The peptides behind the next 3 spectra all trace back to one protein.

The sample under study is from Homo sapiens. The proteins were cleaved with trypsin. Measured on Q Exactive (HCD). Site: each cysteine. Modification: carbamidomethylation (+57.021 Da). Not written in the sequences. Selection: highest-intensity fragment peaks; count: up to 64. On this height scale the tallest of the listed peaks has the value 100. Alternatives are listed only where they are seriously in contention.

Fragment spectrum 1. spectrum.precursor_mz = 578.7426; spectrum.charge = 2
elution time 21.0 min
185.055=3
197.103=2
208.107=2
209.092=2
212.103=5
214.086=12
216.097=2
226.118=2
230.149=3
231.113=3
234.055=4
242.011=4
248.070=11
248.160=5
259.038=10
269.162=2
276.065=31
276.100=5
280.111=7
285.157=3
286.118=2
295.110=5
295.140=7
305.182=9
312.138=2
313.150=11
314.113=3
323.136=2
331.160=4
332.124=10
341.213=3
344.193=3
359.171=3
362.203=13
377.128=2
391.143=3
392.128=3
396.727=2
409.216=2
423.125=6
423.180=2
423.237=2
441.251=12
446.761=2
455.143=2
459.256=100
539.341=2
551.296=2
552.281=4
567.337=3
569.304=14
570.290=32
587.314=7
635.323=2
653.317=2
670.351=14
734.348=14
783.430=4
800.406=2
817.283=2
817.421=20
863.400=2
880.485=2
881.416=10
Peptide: DCFM(ox)QPGGTK
P(correct): 99%
Peaks accounted for:
* 212.103 = PGG internal
* 216.097 = GGT internal
* 226.118 = QP internal
* 230.149 = y2-H2O
* 248.070 = a2
* 248.160 = y2
* 276.065 = b2
* 276.100 = M(ox)Q internal
* 285.157 = y6-H2O^2+
* 295.110 = FM(ox) internal
* 305.182 = y3
* 313.150 = PGGT internal
* 344.193 = y4-H2O
* 362.203 = y4
* 455.143 = CFM(ox) internal
* 459.256 = y5
* 569.304 = y6-H2O
* 570.290 = y6-NH3
* 587.314 = y6
* 670.351 = y7-CH4SO
* 734.348 = y7
* 817.421 = y8-CH4SO
* 863.400 = y8-H2O
* 881.416 = y8

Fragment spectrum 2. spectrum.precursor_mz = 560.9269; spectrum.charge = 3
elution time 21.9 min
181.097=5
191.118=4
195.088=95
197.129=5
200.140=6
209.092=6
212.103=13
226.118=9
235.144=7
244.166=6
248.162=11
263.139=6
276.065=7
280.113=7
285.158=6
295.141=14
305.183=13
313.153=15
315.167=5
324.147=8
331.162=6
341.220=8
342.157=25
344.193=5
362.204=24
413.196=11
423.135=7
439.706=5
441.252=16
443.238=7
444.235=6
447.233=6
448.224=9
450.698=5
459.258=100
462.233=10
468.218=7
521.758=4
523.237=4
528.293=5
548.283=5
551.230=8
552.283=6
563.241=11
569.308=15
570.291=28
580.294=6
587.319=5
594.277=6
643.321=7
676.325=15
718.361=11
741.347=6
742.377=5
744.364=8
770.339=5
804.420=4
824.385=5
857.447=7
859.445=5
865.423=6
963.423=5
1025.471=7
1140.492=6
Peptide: GHFAKDCFMQPGGTK
P(correct): 99%
Peaks accounted for:
* 195.088 = b2
* 200.140 = AK internal
* 212.103 = PGG internal
* 226.118 = QP internal
* 248.162 = y2
* 276.065 = DC internal
* 285.158 = y6-H2O^2+
* 305.183 = y3
* 313.153 = PGGT internal
* 315.167 = AKD internal
* 324.147 = b3-H2O
* 342.157 = b3
* 344.193 = y4-H2O
* 362.204 = y4
* 413.196 = b4
* 423.135 = DCF internal
* 441.252 = y5-H2O
* 459.258 = y5
* 462.233 = FAKD internal
* 551.230 = KDCF internal
* 569.308 = y6-H2O
* 570.291 = y6-NH3
* 587.319 = y6
* 718.361 = y7
* 865.423 = y8
* 963.423 = b8
* 1025.471 = y9
* 1140.492 = y10

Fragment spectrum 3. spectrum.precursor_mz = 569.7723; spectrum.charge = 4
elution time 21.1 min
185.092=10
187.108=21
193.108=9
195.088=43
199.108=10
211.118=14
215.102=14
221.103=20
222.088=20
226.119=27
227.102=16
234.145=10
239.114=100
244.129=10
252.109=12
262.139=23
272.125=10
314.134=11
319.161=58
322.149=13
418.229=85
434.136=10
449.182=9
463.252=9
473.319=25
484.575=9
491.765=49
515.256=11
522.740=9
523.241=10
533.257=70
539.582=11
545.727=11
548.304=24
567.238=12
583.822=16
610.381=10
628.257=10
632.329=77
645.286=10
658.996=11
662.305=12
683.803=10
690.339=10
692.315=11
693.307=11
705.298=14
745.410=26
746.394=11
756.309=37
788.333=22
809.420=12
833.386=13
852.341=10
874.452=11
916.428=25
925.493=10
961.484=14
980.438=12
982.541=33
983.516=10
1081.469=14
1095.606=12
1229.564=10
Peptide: THM(ox)SSCRVDKPSEIVDVGDK
P(correct): 99%
Peaks accounted for:
* 185.092 = PS internal
* 187.108 = VD-CO internal
* 211.118 = a2
* 215.102 = VD internal
* 221.103 = b2-H2O
* 239.114 = b2
* 244.129 = y2-H2O
* 262.139 = y2
* 272.125 = DVG internal
* 314.134 = PSE internal
* 319.161 = y3
* 322.149 = b3-CH4SO
* 418.229 = y4
* 533.257 = y5
* 545.727 = b9^2+
* 632.329 = y6
* 693.307 = b12-NH3^2+
* 745.410 = y7
* 874.452 = y8
* 961.484 = y9

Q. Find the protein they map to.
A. Zinc finger CCHC domain-containing protein 17 (ZCCHC17, Q9NP64).

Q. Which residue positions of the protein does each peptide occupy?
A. THMSSCRVDKPSEIVDVGDK (47-66), GHFAKDCFMQPGGTK (140-154), DCFMQPGGTK (145-154).

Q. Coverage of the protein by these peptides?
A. Coverage: 35 of 241 residues, 15%.